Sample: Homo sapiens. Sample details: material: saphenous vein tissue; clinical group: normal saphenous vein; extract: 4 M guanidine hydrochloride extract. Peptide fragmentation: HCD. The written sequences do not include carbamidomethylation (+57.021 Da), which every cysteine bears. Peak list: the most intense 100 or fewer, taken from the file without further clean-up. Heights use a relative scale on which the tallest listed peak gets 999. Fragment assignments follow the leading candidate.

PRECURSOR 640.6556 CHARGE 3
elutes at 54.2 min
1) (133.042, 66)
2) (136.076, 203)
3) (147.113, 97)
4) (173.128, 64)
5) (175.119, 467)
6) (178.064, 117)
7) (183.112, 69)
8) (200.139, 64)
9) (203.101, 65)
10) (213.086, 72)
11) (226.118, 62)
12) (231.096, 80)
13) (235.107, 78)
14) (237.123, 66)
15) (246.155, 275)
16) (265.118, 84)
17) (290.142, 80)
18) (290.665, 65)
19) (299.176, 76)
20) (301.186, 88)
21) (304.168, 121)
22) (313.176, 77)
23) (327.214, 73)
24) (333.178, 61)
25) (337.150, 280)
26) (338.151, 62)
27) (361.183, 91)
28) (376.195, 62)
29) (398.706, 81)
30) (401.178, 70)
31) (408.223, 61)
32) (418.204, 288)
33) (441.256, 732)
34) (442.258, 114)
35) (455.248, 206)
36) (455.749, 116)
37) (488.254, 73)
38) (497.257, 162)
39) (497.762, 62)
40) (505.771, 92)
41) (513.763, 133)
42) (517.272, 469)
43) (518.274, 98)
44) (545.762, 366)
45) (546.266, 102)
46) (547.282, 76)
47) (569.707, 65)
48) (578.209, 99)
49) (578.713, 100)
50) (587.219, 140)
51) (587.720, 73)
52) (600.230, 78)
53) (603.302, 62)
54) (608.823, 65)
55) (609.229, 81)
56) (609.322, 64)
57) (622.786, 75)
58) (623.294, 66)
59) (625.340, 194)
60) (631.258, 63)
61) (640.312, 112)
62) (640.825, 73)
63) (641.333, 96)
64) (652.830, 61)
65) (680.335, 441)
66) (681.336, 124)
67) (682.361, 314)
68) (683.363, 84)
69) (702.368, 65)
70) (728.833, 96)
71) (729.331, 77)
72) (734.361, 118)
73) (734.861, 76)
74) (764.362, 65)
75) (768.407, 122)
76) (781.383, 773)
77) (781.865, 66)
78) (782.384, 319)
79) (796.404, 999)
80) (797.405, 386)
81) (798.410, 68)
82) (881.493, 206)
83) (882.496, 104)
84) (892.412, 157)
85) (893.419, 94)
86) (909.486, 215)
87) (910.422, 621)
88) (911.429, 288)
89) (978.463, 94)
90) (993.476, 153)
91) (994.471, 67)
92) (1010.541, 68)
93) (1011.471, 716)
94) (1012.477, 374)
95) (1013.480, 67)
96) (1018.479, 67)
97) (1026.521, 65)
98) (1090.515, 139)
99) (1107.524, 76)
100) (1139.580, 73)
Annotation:
- 136.08: imm Y
- 175.12: y1+
- 203.10: TE-CO internal
- 213.09: TE-H2O internal
- 231.10: TE internal
- 237.12: TY-CO internal
- 265.12: TY internal
- 290.14: y2+
- 304.17: b6-H2O++
- 313.18: b6++
- 327.21: b3+
- 398.71: b8++
- 401.18: y3-NH3+
- 418.20: y3+
- 441.26: b4+
- 442.26: b4+ M+1
- 455.25: b9++
- 455.75: b9++ M+1
- 497.26: b10-NH3++
- 497.76: b10-NH3++ M+1
- 505.77: b10++
- 517.27: y4+
- 518.27: y4+ M+1
- 625.34: b6+
- 680.34: y5+
- 681.34: y5+ M+1
- 682.36: b7+
- 683.36: b7+ M+1
- 764.36: y6-NH3+
- 768.41: a8+
- 781.38: y6+
- 782.38: y6+ M+1
- 796.40: b8+
- 797.41: b8+ M+1
- 798.41: b8+ M+2
- 881.49: a9+
- 882.50: a9+ M+1
- 892.41: y7-H2O+
- 893.42: y7-H2O+ M+1
- 909.49: b9+
- 910.42: y7+
- 911.43: y7+ M+1
- 1010.54: b10+
- 1011.47: y8+
- 1012.48: y8+ M+1
- 1013.48: y8+ M+2
- 1107.52: y9-NH3+
- 1139.58: b11+
Interpretation: RVANPSGNLTETYVQDR (very high, 99%)
Modified residues: none | Precursor mass error: -2.5 ppm | Matched intensity: 69% | Backbone bonds with an ion: 13 of 16 | Measured neutral mass: 1918.945 Da